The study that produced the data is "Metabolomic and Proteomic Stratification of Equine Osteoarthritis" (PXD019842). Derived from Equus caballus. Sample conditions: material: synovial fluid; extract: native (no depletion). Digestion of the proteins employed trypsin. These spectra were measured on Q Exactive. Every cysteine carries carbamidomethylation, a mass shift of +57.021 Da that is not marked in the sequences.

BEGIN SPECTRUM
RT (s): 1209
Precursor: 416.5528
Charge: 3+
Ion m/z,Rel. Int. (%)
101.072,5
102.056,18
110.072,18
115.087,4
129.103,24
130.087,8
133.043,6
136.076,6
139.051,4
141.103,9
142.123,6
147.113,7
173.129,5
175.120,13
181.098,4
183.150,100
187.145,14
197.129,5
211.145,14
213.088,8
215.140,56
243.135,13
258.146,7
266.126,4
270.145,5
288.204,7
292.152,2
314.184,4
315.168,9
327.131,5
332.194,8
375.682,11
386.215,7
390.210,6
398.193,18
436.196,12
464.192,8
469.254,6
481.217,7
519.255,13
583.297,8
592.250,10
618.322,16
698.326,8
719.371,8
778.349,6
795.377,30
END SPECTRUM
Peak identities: no assignments
Sequences that fit: no confident match
Precursor neutral mass: 1246.637 Da